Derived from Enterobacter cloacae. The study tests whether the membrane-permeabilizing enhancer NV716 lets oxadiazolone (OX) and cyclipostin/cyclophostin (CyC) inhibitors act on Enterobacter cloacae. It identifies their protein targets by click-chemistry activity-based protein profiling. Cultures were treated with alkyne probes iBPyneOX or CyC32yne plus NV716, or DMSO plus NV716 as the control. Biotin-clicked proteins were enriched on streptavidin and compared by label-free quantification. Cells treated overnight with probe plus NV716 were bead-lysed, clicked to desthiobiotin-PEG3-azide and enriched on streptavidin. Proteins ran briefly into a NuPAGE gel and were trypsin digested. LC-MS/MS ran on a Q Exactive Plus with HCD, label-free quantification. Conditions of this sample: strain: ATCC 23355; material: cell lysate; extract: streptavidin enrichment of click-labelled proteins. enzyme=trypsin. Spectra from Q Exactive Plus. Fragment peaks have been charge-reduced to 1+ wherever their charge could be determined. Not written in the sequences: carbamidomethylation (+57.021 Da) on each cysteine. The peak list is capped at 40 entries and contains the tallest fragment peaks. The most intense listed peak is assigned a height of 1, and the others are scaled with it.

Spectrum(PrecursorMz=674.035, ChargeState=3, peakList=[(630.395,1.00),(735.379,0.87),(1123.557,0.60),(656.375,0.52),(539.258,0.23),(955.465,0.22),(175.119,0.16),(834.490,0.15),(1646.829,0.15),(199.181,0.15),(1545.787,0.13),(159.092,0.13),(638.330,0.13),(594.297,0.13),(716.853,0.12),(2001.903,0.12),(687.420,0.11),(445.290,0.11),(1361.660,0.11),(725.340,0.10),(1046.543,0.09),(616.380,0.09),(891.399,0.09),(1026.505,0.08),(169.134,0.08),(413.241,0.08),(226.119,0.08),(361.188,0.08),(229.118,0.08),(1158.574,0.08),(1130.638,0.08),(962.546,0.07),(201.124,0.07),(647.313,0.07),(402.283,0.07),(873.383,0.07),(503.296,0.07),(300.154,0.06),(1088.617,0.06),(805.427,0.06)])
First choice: LIDALSK[Carbamyl]LPAGYPVYSNR
Confidence: possible, 40%
Other contenders: none of these - possible, 60%
Precursor neutral mass: 2019.083 Da
Fragment assignments: y6 at 735.379, y10 at 1123.557, y4 at 539.258, y8 at 955.465, y1 at 175.119, a2 at 199.181, y5 at 638.330, y9 at 1026.505, b4 at 413.241, PAG internal at 226.119, IDA internal at 300.154